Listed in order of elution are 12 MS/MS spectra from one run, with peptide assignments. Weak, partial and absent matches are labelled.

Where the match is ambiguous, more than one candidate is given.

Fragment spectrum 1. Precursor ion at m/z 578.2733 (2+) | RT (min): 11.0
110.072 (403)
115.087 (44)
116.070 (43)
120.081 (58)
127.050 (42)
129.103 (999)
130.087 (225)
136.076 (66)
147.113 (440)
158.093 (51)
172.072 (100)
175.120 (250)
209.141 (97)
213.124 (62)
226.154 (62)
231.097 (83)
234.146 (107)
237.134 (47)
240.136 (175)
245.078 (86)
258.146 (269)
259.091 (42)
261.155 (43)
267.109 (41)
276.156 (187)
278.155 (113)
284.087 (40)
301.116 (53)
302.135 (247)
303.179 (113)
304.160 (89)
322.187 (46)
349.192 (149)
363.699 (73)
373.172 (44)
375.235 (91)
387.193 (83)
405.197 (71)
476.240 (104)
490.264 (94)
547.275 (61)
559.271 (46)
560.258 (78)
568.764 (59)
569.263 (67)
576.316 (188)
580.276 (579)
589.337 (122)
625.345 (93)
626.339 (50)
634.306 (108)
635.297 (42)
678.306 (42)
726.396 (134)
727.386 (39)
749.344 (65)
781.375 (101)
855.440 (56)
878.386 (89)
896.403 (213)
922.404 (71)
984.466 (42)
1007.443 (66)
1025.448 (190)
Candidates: {"GNEEHVN[Deamidated]SIR": "very strong, 98%"}
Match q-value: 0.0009
Labelled peaks: [(175.120, "y1+"), (375.235, "y3+"), (490.264, "y4+"), (589.337, "y5+"), (726.396, "y6+"), (363.699, "y6++"), (855.440, "y7+"), (984.466, "y8+"), (172.072, "b2+"), (301.116, "b3+"), (158.093, "y1-NH3+"), (284.087, "b3-NH3+"), (569.263, "precursor-H2O++"), (110.072, "imm(H)")]

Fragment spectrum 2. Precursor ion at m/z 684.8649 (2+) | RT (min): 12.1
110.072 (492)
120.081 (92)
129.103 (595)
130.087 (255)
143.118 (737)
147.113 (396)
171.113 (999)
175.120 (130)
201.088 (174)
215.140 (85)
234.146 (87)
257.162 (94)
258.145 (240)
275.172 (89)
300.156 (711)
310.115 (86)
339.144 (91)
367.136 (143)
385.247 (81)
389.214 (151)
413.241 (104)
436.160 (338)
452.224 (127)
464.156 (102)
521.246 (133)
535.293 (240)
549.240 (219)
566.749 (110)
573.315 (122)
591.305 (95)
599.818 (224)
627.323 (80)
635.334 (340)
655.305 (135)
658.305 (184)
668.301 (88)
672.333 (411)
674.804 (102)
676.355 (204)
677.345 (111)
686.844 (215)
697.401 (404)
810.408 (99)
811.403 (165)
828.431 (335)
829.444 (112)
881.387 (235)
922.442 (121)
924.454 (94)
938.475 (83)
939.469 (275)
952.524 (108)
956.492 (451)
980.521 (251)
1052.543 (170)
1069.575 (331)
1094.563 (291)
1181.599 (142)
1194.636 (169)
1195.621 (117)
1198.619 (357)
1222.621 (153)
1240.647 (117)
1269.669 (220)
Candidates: {"VAEIQRPGENQK": "very strong, 99%"}
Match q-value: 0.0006
Labelled peaks: [(147.113, "y1+"), (275.172, "y2+"), (389.214, "y3+"), (672.333, "y6+"), (828.431, "y7+"), (956.492, "y8+"), (1069.575, "y9+"), (535.293, "y9++"), (1198.619, "y10+"), (599.818, "y10++"), (1269.669, "y11+"), (635.334, "y11++"), (171.113, "b2+"), (300.156, "b3+"), (413.241, "b4+"), (697.401, "b6+"), (980.521, "b9+"), (1094.563, "b10+"), (1222.621, "b11+"), (129.103, "y1-H2O+"), (130.087, "y1-NH3+"), (257.162, "y2-H2O+"), (258.145, "y2-NH3+"), (655.305, "y6-NH3+"), (811.403, "y7-NH3+"), (938.475, "y8-H2O+"), (939.469, "y8-NH3+"), (1052.543, "y9-NH3+"), (1181.599, "y10-NH3+"), (591.305, "y10-NH3++"), (143.118, "a2+"), (385.247, "a4+"), (952.524, "a9+"), (676.355, "precursor-NH3++"), (201.088, "internal-AE")]

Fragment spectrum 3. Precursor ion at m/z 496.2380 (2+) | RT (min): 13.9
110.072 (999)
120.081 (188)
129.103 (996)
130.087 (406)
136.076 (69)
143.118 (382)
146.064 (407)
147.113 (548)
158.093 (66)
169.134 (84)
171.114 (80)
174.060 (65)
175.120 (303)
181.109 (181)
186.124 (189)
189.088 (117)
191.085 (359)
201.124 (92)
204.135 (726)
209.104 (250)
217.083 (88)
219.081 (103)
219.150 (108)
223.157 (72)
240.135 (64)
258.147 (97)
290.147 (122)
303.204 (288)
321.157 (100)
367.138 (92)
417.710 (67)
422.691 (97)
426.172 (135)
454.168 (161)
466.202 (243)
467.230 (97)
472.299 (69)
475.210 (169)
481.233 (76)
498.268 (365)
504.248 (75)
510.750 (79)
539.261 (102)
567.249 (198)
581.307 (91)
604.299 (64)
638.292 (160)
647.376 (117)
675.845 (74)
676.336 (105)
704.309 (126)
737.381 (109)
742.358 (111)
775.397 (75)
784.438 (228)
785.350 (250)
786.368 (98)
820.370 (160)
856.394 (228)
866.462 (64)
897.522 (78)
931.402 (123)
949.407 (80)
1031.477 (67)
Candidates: {"AVSEDLNDK selected as M+1": "weak, 45%"}
Labelled peaks: [(147.113, "y1+"), (604.299, "y5+"), (820.370, "y7+"), (171.114, "b2+"), (258.147, "b3+"), (129.103, "y1-H2O+"), (130.087, "y1-NH3+"), (240.135, "b3-H2O+"), (143.118, "a2+")]

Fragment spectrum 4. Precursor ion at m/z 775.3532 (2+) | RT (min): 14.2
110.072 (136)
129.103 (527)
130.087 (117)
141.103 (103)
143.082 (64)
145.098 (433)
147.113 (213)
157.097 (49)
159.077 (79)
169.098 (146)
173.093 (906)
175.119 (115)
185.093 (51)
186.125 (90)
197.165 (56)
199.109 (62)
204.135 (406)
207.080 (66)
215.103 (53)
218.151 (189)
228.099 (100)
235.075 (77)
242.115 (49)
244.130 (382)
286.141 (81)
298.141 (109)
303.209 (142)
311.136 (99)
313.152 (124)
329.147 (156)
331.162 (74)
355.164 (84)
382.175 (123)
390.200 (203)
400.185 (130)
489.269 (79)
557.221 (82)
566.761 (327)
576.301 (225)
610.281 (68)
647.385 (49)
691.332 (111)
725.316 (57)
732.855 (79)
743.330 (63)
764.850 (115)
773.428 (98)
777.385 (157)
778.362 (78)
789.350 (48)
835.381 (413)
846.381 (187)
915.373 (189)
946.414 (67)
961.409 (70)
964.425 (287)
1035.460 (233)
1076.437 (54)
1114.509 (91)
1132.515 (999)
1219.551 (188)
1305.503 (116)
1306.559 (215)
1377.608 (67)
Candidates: {"KINDDDGPMEEQR selected as M+3": "strong, 90%"}
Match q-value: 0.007
Labelled peaks: [(175.119, "y1+"), (846.381, "y7+"), (961.409, "y8+"), (1076.437, "y9+"), (1305.503, "y11+")]

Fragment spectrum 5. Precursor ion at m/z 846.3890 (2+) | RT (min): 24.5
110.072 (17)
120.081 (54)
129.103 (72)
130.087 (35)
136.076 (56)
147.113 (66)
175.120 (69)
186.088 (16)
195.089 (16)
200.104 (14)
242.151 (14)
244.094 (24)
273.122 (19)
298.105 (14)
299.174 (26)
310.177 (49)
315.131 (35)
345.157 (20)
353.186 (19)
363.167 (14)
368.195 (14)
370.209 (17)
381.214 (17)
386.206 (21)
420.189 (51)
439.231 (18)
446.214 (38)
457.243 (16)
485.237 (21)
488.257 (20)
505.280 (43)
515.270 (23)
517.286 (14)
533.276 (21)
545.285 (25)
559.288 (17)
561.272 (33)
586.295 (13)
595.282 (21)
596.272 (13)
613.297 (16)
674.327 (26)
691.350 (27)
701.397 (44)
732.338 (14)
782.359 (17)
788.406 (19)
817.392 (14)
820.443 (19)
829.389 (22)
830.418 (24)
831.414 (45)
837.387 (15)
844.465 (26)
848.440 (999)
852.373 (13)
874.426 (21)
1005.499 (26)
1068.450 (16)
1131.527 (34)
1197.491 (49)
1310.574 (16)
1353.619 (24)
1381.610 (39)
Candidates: {"RYTENGMSEELAYK selected as M+1": "strong, 85%"}
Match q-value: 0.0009
Labelled peaks: [(147.113, "y1+"), (310.177, "y2+"), (381.214, "y3+"), (852.373, "b7+"), (1068.450, "b9+"), (1197.491, "b10+"), (1310.574, "b11+"), (1381.610, "b12+"), (129.103, "y1-H2O+"), (130.087, "y1-NH3+"), (1353.619, "a12+"), (837.387, "precursor-NH3++"), (136.076, "imm(Y)")]

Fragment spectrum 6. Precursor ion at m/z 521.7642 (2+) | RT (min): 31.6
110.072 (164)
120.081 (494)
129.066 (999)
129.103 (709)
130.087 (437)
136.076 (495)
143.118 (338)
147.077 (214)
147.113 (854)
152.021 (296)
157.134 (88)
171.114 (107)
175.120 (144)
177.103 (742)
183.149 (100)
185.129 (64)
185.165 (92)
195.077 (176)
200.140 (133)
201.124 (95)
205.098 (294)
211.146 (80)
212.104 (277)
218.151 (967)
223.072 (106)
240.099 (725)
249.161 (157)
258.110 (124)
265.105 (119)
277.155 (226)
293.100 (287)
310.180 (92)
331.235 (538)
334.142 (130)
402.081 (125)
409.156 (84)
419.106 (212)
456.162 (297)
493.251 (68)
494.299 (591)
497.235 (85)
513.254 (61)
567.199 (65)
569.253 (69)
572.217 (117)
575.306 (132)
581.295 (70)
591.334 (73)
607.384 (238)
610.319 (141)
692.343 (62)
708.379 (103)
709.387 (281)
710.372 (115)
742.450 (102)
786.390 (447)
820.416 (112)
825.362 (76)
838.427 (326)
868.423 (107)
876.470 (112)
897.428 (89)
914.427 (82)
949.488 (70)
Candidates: {"GFEVIEQAK with a sodium ion in place of a proton (+21.982 Da); the site is not settled": "strong, 90%"}
Labelled peaks: [(147.113, "y1+"), (218.151, "y2+"), (497.235, "y4+"), (610.319, "y5+"), (709.387, "y6+"), (838.427, "y7+"), (493.251, "y8++"), (205.098, "b2+"), (334.142, "b3+"), (129.103, "y1-H2O+"), (130.087, "y1-NH3+"), (200.140, "y2-H2O+"), (201.124, "y2-NH3+"), (820.416, "y7-H2O+"), (177.103, "a2+"), (513.254, "precursor-NH3++"), (120.081, "imm(F)")]

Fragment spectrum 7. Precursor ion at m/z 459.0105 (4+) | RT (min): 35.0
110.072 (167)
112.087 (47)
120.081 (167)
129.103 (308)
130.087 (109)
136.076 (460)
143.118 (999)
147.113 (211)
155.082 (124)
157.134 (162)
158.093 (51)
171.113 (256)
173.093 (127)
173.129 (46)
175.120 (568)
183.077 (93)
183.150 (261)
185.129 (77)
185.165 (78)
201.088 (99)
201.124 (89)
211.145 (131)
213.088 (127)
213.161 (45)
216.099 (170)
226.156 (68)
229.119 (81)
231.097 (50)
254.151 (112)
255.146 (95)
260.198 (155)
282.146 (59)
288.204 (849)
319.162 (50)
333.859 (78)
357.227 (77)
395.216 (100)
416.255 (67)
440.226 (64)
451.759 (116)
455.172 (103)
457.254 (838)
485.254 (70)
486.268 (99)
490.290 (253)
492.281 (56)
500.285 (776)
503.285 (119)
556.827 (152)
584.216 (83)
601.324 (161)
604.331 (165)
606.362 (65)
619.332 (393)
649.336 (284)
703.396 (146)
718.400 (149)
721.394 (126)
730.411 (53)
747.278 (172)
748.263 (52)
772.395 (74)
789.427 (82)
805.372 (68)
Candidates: {"PKPDPSVLPIIEESRR": "strong, 90%"}
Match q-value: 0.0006
Labelled peaks: [(175.120, "y1+"), (789.427, "y6+"), (395.216, "y6++"), (451.759, "y7++"), (500.285, "y8++"), (333.859, "y8+++"), (556.827, "y9++"), (606.362, "y10++"), (226.156, "b2+"), (721.394, "b7+"), (158.093, "y1-NH3+"), (772.395, "y6-NH3+"), (112.087, "imm(R-NH3)")]

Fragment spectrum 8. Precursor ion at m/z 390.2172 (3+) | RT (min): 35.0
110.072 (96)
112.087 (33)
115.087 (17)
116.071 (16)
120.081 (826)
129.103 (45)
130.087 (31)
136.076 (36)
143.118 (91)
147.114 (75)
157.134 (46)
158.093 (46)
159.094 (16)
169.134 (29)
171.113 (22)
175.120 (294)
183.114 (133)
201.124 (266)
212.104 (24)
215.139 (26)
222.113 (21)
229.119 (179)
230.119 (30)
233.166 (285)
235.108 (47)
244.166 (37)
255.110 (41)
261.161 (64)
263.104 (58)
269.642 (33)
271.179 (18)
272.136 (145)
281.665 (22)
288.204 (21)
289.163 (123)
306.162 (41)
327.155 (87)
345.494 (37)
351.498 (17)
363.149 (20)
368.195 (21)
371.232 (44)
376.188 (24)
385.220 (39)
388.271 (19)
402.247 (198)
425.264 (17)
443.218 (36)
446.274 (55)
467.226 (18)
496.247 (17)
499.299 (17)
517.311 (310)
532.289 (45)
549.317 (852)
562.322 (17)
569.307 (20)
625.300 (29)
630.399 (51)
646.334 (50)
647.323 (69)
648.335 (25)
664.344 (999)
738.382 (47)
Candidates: {"FIGLLEDHPK": "moderate, 75%", "IDRRDSHIR selected as M+1": "very weak, 5%"}
More than one peptide fits the precursor and some of the fragments.
Labelled peaks for the leading candidate: [(147.114, "y1+"), (244.166, "y2+"), (625.300, "y5+"), (738.382, "y6+"), (261.161, "b2+"), (129.103, "y1-H2O+"), (130.087, "y1-NH3+"), (233.166, "a2+"), (110.072, "imm(H)"), (120.081, "imm(F)")]

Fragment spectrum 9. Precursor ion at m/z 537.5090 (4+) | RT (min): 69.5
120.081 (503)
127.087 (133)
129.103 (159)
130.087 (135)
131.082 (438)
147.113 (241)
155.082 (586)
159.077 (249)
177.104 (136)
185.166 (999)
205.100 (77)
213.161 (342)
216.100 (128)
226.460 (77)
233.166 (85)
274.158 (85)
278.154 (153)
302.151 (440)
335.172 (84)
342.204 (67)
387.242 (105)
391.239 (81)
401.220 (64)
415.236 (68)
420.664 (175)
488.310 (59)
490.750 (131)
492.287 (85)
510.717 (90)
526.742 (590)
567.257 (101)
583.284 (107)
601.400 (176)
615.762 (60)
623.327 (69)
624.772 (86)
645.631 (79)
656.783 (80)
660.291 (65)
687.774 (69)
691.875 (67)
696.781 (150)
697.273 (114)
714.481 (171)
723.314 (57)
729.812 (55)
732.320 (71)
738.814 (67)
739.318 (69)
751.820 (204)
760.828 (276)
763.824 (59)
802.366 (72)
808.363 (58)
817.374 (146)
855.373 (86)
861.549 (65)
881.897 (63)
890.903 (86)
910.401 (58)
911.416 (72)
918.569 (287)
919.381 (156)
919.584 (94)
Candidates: not identified

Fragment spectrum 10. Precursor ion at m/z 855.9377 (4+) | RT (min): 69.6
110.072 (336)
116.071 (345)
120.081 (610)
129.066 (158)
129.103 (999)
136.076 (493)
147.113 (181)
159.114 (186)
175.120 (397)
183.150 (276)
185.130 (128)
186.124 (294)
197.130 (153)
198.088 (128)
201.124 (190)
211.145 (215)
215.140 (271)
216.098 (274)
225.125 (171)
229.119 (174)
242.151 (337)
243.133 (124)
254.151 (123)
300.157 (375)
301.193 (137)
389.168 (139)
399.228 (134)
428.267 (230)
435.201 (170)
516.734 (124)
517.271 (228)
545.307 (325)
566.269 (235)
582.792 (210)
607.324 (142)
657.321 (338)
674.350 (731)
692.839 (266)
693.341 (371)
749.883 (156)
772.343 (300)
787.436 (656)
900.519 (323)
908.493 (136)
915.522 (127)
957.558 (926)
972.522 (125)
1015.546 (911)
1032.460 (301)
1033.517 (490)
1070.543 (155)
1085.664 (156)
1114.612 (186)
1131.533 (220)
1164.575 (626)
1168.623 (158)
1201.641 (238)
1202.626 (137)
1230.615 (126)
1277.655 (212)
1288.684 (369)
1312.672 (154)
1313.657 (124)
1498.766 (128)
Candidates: {"GASVGYYHGNINEIQEDLMELKPTFLAGVPR selected as M+2": "strong, 85%"}
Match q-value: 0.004
Labelled peaks: [(175.120, "y1+"), (186.124, "y3++"), (428.267, "y4+"), (957.558, "y9+"), (908.493, "y16++"), (972.522, "y17++"), (129.066, "b2+"), (216.098, "b3+"), (198.088, "b3-H2O+"), (242.151, "internal-LAG"), (254.151, "internal-GVP"), (110.072, "imm(H)"), (120.081, "imm(F)"), (136.076, "imm(Y)")]

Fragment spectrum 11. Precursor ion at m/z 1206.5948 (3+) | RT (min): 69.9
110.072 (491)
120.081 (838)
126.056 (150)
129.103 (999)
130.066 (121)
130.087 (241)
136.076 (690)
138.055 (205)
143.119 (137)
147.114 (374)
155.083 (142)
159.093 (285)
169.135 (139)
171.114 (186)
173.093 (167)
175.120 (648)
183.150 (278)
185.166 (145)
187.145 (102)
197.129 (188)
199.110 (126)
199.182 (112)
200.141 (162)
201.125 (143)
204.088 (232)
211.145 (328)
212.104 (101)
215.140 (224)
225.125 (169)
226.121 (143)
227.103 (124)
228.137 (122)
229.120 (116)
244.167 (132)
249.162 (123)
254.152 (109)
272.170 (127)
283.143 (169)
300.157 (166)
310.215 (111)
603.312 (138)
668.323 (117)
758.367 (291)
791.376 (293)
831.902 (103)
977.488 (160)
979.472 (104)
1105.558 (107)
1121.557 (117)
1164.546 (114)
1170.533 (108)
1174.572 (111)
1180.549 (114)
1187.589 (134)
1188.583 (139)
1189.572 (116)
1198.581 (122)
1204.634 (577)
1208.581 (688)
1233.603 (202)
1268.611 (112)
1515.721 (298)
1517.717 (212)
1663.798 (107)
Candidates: {"TAVDDALFADYKPTNAFLFPGQGAQSVGMGAEAQK selected as M+2": "weak, 55%"}
Labelled peaks: [(147.114, "y1+"), (603.312, "y6+"), (791.376, "y8+"), (977.488, "y10+"), (1233.603, "y13+"), (1515.721, "y16+"), (758.367, "y16++"), (831.902, "y17++"), (173.093, "b2+"), (129.103, "y1-H2O+"), (130.087, "y1-NH3+"), (1663.798, "y32-H2O++"), (155.083, "b2-H2O+"), (254.152, "b3-H2O+"), (668.323, "b7-H2O+"), (244.167, "a3+"), (283.143, "internal-PGQ"), (300.157, "internal-DAL"), (120.081, "imm(F)"), (136.076, "imm(Y)")]

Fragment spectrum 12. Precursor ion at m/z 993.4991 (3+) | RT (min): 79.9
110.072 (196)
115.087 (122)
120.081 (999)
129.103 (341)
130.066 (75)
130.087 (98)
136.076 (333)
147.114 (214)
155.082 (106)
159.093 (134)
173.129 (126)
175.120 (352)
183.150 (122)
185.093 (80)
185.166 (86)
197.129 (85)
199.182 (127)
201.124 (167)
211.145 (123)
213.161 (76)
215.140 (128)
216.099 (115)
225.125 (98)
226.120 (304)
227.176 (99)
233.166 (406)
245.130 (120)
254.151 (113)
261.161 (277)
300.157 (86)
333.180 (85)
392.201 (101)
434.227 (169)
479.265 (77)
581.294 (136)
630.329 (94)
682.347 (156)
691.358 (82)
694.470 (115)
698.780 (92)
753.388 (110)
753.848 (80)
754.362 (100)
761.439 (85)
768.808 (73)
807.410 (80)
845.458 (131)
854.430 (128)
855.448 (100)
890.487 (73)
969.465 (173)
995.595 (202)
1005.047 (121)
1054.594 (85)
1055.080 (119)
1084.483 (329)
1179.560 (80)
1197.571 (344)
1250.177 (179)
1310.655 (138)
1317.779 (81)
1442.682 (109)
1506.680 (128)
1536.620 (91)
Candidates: no reliable match

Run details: The digesting enzyme was trypsin. Fragmentation mode: HCD.